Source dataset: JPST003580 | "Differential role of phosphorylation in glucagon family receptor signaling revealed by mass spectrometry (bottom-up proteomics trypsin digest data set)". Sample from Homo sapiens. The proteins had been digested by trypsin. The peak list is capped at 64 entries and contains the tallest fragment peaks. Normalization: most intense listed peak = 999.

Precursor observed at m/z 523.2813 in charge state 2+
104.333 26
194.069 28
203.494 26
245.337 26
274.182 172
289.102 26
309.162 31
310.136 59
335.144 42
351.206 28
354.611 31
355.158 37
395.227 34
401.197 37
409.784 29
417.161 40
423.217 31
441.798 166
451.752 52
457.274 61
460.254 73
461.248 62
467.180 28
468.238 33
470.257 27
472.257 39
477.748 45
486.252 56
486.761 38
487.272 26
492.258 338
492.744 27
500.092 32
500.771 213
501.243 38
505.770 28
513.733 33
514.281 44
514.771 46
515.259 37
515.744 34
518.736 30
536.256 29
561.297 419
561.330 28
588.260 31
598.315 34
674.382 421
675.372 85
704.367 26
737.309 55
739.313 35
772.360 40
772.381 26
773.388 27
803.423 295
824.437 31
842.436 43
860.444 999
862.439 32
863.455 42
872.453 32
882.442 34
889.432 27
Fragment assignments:
ion	m/z
y4	460.25
y5	561.30
y6	674.38
y7	803.42
y8	860.44
b7	772.38
y8-H2O	842.44
b3-NH3	355.16
parent-H2O++	514.28
parent-NH3++	514.77
First choice: [Carbamidomethyl]-KGEITGEVR
P(correct): 45%
Close rivals: [Carbamidomethyl]-KGELTGEVR, 45%
Leucine and isoleucine cannot be told apart here.
Precursor neutral mass: 1044.548 Da